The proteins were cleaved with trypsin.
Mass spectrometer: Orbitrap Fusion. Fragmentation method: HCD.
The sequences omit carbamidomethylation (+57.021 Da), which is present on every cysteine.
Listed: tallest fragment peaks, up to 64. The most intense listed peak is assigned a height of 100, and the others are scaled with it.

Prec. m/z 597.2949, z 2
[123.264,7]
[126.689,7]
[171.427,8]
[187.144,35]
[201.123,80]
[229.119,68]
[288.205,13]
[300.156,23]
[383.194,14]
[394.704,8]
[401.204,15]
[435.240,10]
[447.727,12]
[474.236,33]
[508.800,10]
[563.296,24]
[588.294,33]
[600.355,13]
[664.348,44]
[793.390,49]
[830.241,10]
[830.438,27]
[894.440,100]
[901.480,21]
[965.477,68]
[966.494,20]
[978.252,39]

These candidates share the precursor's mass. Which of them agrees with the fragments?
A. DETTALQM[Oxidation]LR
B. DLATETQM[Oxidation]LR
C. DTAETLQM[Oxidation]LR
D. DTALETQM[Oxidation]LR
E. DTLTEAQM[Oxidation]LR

Best fit: B

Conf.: confident
Matched peaks: 288.205 y2 +LR; 435.240 y3 +M[Oxidation]; 563.296 y4 +Q; 664.348 y5 +T; 793.390 y6 +E; 894.440 y7 +T; 447.727 y7^2; 965.477 y8 +A; 229.119 b2 +DL; 300.156 b3 +A; 401.204 b4 +T; 830.438 y7-64; 901.480 y8-64; 474.236 y8-18^2; 383.194 b4-18; 201.123 a2; 588.294 parent-18^2